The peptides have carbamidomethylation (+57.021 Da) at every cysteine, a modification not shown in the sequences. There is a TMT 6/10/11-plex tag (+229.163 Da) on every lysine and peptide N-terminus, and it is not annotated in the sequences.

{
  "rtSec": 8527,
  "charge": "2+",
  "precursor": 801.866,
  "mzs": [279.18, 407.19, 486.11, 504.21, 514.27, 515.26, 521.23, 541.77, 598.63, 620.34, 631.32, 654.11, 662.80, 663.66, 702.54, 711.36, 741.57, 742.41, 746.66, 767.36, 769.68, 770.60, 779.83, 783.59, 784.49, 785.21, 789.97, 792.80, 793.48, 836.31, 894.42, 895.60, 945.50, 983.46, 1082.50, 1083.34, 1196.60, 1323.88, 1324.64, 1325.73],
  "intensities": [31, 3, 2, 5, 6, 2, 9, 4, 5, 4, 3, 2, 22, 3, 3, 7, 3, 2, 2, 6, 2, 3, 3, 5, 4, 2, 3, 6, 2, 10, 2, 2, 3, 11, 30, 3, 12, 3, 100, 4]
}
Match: SECTEFVNQPY
Assignment confidence: confident, 99%
Lower-ranked matches: none close
Calculated monoisotopic mass: 1601.7235 Da
Explained intensity: 69%
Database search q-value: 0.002
Measured neutral mass: 1601.717 Da
Order not fixed by the main ion series: S1-E5, P10-Y11
Labelled peaks:
279.18: y2
407.19: y3
504.21: y4-NH3
521.23: y4
620.34: y5
767.36: y6
792.80: p-H2O++
836.31: b5
983.46: b6
1082.50: b7
1083.34: b7 iso1
1196.60: b8
1324.64: b9
1325.73: b9 iso1

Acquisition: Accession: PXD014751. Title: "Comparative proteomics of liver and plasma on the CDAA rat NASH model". Organism(s): Rattus norvegicus. Experimental condition: strain: Han Wistar (RjHan:WI); time: 12 weeks on diet; diet: CDAA and CSAA animals mixed in one TMT plex. For digestion, trypsin was used. Acquisition: CID on Orbitrap Fusion Lumos. The fragment scans are low resolution (about ±0.5 m/z).